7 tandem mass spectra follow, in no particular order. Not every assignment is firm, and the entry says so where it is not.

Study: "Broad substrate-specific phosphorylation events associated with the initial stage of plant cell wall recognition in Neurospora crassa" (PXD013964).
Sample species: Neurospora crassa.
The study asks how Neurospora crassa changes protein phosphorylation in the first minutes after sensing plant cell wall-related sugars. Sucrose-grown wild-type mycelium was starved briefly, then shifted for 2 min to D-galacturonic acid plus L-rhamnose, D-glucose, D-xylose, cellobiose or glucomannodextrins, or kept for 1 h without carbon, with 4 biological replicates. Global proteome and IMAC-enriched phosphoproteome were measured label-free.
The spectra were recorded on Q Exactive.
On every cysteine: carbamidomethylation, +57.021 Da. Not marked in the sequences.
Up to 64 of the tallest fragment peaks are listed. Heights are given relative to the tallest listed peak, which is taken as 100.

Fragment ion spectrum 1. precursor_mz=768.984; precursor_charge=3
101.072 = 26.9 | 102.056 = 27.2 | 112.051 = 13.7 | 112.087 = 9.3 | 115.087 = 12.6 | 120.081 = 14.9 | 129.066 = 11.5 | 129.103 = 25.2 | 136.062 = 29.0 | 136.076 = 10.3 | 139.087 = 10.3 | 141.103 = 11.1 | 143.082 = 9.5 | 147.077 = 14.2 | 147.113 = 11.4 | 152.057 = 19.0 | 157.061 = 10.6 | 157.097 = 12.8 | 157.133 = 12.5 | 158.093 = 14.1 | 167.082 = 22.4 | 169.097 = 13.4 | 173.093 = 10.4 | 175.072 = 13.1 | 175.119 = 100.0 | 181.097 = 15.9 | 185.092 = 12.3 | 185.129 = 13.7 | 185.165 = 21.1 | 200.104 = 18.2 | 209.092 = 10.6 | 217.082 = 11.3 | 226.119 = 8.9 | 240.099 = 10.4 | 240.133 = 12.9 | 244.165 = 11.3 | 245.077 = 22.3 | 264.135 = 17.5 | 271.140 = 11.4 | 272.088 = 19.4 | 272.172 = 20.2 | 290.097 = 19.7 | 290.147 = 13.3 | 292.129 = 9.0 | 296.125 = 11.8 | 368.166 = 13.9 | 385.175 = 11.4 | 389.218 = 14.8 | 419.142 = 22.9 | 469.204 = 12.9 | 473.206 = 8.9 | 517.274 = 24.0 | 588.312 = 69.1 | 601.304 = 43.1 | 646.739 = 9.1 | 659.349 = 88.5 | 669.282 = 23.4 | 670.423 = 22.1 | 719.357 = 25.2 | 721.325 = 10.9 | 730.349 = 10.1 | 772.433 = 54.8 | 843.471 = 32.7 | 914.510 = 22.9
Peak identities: -
Peptide call: unknown

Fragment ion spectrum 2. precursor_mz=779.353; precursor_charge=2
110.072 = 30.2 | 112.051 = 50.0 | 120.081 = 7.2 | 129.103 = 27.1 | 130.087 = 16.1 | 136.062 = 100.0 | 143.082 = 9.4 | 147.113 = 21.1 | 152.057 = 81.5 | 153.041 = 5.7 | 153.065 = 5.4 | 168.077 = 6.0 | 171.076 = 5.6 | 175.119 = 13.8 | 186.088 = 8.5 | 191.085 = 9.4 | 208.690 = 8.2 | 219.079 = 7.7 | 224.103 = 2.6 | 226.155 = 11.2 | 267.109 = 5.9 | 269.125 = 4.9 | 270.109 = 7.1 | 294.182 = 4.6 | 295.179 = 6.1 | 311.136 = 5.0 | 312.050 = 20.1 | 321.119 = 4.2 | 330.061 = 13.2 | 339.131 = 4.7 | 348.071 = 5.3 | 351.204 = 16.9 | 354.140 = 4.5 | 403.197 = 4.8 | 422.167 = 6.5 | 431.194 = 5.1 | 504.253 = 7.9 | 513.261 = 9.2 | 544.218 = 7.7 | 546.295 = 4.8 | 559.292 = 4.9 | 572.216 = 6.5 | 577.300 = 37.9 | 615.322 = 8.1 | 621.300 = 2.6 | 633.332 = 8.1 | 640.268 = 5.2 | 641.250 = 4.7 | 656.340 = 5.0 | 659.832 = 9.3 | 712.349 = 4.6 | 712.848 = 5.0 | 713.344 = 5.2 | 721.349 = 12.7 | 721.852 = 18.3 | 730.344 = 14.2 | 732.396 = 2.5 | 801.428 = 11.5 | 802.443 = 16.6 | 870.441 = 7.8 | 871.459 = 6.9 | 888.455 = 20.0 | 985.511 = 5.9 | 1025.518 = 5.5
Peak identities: y1 +K at 147.113, y2 +F at 294.182, y3 +G at 351.204, y5 +PE at 577.300, y7 +PK at 802.443, b2 +QG at 186.088, y1-H2O at 129.103, y1-NH3 at 130.087, y5-H2O at 559.292, y9-H3PO4 at 985.511, b2-H2O at 168.077, b3-H2O at 269.125, b3-NH3 at 270.109, internal-PEGF at 431.194, internal-PKPEGF at 656.340, imm. F at 120.081
Peptide call: QGTSTNS[Phospho]PKPEGFK
How sure: highly likely, 95%
Alternative assignments: nothing close
Formula: C63H101N18O26P

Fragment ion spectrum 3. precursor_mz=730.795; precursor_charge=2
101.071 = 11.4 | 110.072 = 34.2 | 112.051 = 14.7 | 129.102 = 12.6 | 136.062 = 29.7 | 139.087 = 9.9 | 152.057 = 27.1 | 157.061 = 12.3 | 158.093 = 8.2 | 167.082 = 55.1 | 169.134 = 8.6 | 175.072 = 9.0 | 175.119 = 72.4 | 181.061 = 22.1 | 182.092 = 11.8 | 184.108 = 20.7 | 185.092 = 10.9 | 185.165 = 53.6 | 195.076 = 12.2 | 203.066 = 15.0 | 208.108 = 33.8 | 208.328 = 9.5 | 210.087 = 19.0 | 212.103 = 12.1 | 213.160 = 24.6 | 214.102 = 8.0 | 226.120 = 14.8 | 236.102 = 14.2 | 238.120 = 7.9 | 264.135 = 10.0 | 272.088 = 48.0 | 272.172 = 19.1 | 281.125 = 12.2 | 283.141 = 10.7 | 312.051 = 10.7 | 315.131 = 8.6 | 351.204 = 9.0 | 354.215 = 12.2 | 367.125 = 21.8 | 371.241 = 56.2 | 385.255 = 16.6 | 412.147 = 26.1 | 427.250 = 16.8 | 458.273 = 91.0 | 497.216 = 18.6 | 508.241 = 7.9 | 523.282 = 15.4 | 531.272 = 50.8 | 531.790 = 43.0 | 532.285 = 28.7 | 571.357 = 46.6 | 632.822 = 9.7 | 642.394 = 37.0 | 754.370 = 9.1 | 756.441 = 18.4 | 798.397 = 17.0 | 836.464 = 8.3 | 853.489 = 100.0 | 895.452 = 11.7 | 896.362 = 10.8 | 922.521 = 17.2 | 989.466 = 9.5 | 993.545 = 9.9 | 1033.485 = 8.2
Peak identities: y1 +R at 175.119, y3 +PV at 371.241, y4 +S at 458.273, y5 +L at 571.357, y6 +A at 642.394, y7 +N at 756.441, y8 +P at 853.489, y8++ at 427.250, b2 +SD at 203.066, y1-NH3 at 158.093, y3-NH3 at 354.215, y8-NH3 at 836.464, y10-H3PO4 at 993.545, b3-H3PO4 at 272.088, a2 at 175.072, internal-PNA at 283.141
Peptide call: SDS[Phospho]AS[Phospho]PNALSPVR
How sure: highly likely, 90%
Alternative assignments: S[Phospho]DSAS[Phospho]PNALSPVR [less likely, 5%]
Formula: C53H91N17O27P2

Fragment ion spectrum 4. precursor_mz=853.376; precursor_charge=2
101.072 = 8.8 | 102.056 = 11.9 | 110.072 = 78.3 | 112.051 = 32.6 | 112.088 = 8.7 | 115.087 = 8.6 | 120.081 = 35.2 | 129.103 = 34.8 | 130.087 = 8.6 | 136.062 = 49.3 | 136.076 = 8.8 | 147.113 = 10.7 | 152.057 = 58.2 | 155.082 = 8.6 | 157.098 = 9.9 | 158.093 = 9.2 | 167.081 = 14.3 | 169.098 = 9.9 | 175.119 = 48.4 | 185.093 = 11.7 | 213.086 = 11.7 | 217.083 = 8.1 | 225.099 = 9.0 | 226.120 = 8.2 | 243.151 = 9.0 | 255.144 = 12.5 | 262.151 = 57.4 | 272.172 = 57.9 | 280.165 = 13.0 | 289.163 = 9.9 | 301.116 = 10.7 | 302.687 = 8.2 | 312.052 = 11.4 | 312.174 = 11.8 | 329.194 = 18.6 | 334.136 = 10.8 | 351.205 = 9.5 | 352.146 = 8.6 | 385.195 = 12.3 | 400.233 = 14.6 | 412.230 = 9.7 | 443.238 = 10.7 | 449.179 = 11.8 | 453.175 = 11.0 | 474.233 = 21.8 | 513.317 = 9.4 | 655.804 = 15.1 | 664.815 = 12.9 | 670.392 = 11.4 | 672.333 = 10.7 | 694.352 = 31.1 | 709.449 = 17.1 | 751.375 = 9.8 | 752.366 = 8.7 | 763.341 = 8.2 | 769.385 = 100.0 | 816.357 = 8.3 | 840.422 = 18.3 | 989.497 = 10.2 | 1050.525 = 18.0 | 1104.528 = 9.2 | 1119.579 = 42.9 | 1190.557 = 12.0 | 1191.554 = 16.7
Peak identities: y1 +R at 175.119, y2 +S at 262.151, y4 +PD at 474.233, y6 +PT at 672.333, y7 +P at 769.385, y8 +A at 840.422, y1-NH3 at 158.093, y7-H2O at 751.375, y11-H3PO4 at 1119.579, internal-GAP at 226.120, internal-APS[Phospho]I at 449.179, imm. R-NH3 at 112.088, y7-H2O M+1 at 752.366
Peptide call: DSTGGAPS[Phospho]IAPPTPDSR
How sure: more likely than not, 80%
Alternative assignments: DS[Phospho]TGGAPSIAPPTPDSR [less likely, 15%]

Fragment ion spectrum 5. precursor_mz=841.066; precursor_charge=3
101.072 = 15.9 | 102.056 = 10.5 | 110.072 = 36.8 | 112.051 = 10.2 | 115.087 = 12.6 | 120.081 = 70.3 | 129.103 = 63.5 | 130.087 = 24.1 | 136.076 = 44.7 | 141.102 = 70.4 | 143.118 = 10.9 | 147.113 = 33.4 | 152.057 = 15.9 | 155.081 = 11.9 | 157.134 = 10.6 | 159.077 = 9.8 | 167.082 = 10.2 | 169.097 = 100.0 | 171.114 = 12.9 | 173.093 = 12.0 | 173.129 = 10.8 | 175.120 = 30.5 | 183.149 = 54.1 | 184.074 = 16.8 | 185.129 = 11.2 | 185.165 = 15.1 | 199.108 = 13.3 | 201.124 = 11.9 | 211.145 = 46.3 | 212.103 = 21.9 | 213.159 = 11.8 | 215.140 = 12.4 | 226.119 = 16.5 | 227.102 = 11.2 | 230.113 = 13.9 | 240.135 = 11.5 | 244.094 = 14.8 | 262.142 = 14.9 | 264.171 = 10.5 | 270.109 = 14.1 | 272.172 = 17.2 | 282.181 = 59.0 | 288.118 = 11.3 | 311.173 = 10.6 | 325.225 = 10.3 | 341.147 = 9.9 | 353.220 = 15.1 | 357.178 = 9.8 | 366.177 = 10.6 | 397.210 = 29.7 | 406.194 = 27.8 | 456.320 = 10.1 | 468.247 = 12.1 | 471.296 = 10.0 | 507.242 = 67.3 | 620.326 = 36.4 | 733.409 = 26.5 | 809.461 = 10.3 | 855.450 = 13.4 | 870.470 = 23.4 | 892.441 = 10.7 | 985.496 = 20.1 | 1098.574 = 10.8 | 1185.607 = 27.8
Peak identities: y1 +K at 147.113, y2 +D at 262.142, y4 +GS at 406.194, y5 +T at 507.242, y6 +I at 620.326, y7 +L at 733.409, y8 +H at 870.470, y9 +D at 985.496, y10 +L at 1098.574, y11 +S at 1185.607, b2 +AP at 169.097, b3 +L at 282.181, b4 +A at 353.220, b5 +D at 468.247, y1-H2O at 129.103, y1-NH3 at 130.087, y18-H3PO4++ at 892.441, b3-H2O at 264.171, a2 at 141.102, a4 at 325.225, internal-TA-H2O at 155.081, internal-LA-CO at 157.134, internal-AS at 159.077, internal-TA at 173.093, internal-LS-CO at 173.129, internal-PL-CO at 183.149, internal-LA at 185.129, internal-LS at 201.124, internal-PL at 211.145, internal-TL at 215.140, internal-ADT-H2O at 270.109, internal-ADT at 288.118, internal-LDH at 366.177, internal-PLAD at 397.210, imm. H at 110.072
Peptide call: APLADTASNGGS[Phospho]TLSLDHLITGSDK
How sure: less likely, 35%
Alternative assignments: APLADTAS[Phospho]NGGSTLSLDHLITGSDK [less likely, 30%]; APLADTASNGGST[Phospho]LSLDHLITGSDK [less likely, 25%]

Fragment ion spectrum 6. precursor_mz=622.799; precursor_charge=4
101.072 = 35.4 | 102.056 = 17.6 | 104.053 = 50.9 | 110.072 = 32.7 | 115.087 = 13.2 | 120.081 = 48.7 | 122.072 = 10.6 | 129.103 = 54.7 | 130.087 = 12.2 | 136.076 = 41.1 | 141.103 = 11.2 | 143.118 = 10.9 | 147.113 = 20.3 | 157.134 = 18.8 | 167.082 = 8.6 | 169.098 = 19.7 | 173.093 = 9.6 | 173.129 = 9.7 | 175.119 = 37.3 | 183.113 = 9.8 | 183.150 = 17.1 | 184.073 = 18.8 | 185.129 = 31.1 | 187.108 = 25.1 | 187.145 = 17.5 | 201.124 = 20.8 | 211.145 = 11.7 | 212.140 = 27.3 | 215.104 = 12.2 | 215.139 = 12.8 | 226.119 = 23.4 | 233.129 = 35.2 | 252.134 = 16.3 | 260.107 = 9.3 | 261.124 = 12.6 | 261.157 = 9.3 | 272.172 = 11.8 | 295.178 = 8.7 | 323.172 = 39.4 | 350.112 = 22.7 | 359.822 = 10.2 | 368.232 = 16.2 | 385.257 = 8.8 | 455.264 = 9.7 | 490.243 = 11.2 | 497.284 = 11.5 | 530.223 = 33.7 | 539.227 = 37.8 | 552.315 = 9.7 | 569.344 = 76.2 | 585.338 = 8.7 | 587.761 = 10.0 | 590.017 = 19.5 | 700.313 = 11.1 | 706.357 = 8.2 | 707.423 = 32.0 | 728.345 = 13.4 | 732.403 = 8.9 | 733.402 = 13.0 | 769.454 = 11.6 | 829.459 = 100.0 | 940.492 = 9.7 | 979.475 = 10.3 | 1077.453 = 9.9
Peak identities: -
Peptide call: not identified

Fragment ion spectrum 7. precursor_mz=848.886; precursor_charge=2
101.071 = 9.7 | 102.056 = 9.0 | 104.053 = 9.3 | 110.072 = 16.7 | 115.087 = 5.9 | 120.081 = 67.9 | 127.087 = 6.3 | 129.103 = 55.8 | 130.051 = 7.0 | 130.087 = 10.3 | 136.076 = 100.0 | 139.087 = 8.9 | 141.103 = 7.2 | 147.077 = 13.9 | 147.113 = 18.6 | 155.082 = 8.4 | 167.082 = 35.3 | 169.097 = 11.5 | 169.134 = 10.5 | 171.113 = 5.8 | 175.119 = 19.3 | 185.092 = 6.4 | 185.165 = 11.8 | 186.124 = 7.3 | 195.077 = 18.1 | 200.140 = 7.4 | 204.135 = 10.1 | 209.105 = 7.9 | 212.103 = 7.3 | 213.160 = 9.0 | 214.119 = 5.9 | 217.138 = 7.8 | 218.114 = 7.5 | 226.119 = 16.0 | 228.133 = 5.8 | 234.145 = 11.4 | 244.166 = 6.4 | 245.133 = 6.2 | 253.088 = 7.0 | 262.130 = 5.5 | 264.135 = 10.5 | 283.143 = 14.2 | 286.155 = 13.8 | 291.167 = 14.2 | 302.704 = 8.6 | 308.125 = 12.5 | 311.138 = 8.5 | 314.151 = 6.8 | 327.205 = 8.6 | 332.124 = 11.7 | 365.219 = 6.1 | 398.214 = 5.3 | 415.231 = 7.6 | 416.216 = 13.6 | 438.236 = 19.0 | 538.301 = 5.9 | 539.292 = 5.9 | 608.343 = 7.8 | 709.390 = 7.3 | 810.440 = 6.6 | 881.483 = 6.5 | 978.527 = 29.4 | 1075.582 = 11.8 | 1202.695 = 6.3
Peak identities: y1 +K at 147.113, y2 +S at 234.145, y3 +G at 291.167, y4 +F at 438.236, y6 +GI at 608.343, y7 +T at 709.390, y8 +T at 810.440, y9 +A at 881.483, y10 +P at 978.527, y11 +P at 1075.582, b3 +SGY at 308.125, y1-H2O at 129.103, y1-NH3 at 130.087, imm. F at 120.081, imm. Y at 136.076
Peptide call: SGYFS[Phospho]PPATTGIFGSK
How sure: almost certain, 99%
Alternative assignments: nothing close
Formula: C75H110N17O26P